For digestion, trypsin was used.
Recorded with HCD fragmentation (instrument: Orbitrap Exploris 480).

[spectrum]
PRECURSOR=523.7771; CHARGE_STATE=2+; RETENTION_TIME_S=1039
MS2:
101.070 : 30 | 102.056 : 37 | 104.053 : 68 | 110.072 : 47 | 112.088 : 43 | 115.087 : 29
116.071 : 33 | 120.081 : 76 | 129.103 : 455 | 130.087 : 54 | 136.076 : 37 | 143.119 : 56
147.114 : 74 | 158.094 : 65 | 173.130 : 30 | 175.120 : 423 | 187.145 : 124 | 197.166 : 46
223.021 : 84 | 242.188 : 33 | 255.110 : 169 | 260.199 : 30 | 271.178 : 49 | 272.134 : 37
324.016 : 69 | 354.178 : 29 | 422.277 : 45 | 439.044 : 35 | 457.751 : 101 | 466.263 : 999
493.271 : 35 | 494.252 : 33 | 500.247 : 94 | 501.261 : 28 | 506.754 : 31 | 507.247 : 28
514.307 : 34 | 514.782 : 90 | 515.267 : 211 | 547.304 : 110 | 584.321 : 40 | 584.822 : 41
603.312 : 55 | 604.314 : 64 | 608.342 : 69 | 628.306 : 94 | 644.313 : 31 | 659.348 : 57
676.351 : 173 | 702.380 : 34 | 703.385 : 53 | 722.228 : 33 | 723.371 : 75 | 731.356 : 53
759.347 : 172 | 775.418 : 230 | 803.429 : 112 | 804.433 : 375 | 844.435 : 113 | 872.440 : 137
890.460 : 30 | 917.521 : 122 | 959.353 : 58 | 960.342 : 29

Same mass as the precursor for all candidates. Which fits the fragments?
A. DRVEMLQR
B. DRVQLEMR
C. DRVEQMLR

DRVEQMLR, choice C. Matched b and y ions by option: 8 for A, 6 for B and 10 for C.

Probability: 99%
Fragment matches:
Q immonium	101.070
E immonium	102.056
M immonium	104.053
R-NH3 immonium	112.088
y1-NH3	158.094
y1	175.120
b2-NH3	255.110
y2-NH3	271.178
b2	272.134
b3-NH3	354.178
y7-NH3²⁺	457.751
y7²⁺	466.263
b4	500.247
prec-NH3²⁺	515.267
y4	547.304
b5	628.306
y5	676.351
a6	731.356
b6	759.347
y6	775.418
a7	844.435
b7	872.440